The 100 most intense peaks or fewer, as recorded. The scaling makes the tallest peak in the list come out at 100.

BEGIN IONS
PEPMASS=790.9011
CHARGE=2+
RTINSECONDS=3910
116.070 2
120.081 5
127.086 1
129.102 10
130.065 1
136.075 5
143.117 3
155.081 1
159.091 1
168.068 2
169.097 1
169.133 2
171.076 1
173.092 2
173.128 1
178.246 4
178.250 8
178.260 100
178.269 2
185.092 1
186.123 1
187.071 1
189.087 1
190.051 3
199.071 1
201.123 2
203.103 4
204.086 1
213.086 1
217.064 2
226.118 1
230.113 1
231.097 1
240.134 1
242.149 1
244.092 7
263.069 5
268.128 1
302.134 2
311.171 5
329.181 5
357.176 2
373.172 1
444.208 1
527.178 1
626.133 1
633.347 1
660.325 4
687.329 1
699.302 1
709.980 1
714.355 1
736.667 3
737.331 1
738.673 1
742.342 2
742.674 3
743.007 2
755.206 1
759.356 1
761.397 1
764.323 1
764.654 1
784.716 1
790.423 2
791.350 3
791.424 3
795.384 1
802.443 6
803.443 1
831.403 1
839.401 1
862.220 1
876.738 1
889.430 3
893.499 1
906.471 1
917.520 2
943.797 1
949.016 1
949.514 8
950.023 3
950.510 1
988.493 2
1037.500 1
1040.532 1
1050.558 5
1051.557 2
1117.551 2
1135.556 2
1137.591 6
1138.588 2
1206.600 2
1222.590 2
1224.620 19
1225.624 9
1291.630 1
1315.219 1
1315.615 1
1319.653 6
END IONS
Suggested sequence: ADGISSTFSQRIEGL
Assignment confidence: 0.99
Calculated monoisotopic mass: 1579.7842 Da | Mass error: +2.2 ppm | Backbone bonds with an ion: 7 of 14 | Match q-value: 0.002 | Protein: Integrin alpha-4 (ITGA4, P13612) | Species: Homo sapiens | Observed mass: 1579.788 Da | Order not shown by the fragments: A1-D2, S9-L15
Annotation:
120.08 immonium F
187.07 b2
244.09 b3
329.18 a4
357.18 b4
373.17 int. DGIS
444.21 b5
802.44 y7
803.44 y7 M+1
949.51 y8
950.51 y8 M+1
1050.56 y9
1051.56 y9 M+1
1137.59 y10
1138.59 y10 M+1
1224.62 y11
1225.62 y11 M+1

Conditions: The sample was prepared from Homo sapiens. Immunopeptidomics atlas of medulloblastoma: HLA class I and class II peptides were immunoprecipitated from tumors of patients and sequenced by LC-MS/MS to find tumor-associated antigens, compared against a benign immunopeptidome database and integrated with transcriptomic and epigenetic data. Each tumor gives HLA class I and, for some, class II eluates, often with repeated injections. Sample details: material: brain tumor tissue; clinical group: medulloblastoma; extract: HLA class II immunoprecipitation (Tü39 and L243). The samples were not digested with a protease. Which instrument and fragmentation? Orbitrap Fusion Lumos and HCD.